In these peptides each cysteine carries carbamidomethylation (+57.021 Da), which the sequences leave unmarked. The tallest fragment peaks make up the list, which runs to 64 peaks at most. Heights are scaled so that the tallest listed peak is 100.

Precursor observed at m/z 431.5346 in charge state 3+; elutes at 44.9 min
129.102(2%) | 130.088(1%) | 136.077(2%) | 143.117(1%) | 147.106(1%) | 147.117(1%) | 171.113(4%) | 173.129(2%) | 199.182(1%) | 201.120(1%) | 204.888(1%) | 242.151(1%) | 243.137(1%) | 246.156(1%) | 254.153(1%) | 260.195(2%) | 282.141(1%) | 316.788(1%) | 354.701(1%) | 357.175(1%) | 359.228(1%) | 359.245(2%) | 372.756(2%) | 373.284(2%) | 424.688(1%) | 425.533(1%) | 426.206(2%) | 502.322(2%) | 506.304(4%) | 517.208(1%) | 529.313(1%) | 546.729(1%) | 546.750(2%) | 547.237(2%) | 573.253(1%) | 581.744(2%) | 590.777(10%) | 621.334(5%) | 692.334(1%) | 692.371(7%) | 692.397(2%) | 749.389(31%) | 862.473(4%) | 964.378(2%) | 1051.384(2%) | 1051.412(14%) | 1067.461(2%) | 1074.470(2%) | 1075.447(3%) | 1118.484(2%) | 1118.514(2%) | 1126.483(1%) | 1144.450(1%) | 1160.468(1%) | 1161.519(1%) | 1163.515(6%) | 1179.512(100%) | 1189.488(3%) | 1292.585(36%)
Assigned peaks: no assignments
Best hit: not identified

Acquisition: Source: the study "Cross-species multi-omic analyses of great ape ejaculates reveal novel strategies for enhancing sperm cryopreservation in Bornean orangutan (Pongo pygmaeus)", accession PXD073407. Species listed for the study: Pan troglodytes and Pongo pygmaeus. Conditions of this sample: material: sperm cells. The digestion used trypsin. Instrument: Orbitrap Fusion.